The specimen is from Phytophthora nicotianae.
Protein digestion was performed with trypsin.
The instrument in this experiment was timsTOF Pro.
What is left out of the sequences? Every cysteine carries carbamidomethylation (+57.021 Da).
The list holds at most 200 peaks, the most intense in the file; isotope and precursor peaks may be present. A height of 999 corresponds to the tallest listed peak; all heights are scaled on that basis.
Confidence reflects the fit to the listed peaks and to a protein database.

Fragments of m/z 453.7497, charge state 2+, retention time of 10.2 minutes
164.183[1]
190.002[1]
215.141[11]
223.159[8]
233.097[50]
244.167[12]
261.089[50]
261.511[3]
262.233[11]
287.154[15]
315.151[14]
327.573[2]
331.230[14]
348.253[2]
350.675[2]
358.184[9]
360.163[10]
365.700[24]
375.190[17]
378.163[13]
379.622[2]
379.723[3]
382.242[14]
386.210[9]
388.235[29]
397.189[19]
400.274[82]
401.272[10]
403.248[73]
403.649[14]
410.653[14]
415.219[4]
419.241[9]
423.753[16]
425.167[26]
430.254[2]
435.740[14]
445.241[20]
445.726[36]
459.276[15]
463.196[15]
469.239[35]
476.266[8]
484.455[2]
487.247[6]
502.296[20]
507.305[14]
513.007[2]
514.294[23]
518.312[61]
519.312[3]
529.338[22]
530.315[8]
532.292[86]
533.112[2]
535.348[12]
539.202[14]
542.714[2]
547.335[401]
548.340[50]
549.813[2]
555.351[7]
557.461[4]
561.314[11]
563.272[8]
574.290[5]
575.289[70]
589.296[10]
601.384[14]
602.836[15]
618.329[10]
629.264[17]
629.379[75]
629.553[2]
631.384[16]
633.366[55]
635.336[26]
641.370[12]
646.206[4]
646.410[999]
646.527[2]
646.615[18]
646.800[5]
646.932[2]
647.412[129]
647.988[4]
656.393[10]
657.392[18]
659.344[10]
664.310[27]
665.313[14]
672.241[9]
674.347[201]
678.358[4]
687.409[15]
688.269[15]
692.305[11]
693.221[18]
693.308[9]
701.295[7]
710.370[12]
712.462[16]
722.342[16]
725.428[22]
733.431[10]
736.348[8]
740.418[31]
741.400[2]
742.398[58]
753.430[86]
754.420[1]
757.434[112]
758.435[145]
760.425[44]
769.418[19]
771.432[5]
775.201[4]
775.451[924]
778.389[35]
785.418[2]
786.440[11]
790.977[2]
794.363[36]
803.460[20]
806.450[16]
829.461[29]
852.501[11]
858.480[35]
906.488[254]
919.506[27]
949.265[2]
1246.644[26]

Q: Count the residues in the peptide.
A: 7 residues in total.

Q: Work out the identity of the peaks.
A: 244.167 = y2, 400.274 = y3, 547.335 = y4, 646.410 = y5, 775.451 = y6, 388.235 = y6++, 261.089 = b2, 360.163 = b3, 530.315 = y4-NH3, 629.379 = y5-NH3, 757.434 = y6-H2O, 758.435 = y6-NH3, 379.723 = y6-NH3++, 233.097 = a2, 445.241 = precursor-NH3++, 906.488 = precursor, 403.248 = int. VFR, 532.292 = int. EVFR, 548.340 = y4 iso1

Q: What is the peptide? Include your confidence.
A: MEVFRPK (99%)

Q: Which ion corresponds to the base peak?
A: Peak m/z 646.410 -> y5: the last 5 residues (VFRPK), charge 1+.

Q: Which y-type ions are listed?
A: y2, y3, y4, y5 and y6.

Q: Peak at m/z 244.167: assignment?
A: The ion observed at m/z 244.167 is y2. It represents the last 2 residues (PK), charge 1+.